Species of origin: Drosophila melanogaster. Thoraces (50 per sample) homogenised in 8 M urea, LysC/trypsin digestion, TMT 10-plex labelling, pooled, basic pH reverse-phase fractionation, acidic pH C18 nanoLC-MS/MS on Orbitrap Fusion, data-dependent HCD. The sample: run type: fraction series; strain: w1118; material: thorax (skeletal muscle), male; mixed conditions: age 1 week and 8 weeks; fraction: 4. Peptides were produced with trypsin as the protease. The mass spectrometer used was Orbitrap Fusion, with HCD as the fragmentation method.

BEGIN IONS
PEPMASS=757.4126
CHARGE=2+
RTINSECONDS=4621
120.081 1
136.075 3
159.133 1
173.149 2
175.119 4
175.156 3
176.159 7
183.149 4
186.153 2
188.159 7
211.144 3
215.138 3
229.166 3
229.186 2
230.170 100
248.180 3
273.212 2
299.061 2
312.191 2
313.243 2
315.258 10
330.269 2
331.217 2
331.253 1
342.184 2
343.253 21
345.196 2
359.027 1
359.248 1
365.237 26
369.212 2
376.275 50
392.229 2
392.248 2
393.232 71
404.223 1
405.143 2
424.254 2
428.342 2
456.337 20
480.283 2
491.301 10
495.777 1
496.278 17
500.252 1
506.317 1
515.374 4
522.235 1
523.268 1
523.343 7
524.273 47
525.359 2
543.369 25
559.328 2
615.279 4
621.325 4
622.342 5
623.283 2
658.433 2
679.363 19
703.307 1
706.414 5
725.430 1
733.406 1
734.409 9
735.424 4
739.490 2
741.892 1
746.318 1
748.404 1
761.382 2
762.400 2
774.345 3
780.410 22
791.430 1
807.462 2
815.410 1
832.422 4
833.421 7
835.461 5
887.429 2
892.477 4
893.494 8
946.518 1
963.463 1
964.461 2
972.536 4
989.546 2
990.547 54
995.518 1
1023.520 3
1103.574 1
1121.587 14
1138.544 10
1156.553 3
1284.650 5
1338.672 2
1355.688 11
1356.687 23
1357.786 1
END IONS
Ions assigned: 230.170 tag ion, 393.232 b1, 990.547 y7, 376.275 y1, 524.273 b2, 365.237 a1, 780.410 y5, 679.363 y4, 496.278 a2, 1121.587 y8, 491.301 y2, 1138.544 b8, 734.409 b4, 893.494 y6, 706.414 a4, 835.461 b5, 622.342 y3, 892.477 b6, 615.279 int(PLTGMD), 183.149 int(PL-28), 972.536 y7-18, 621.325 b3, 215.138 int(LT), 136.075 imm. Y, 1023.520 b7, 211.144 int(PL), 312.191 int(PLT), 342.184 int(MPL), 807.462 a5, 762.400 y5-18, 369.212 int(PLTG), 405.143 int(TGMD), 359.248 y1-17, 495.777 y7^2+, 995.518 a7, 1103.574 y8-18, 500.252 int(PLTGM), 748.404 precursor-18^2+
Interpretation: [TMT6plex]-YMPLTGMDK[TMT6plex]
Probability: 99%
Precursor error: +1.3 ppm
Matched intensity: 68%
Bonds covered: 8 of 8
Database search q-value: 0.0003
Neutral mass: 1512.811 Da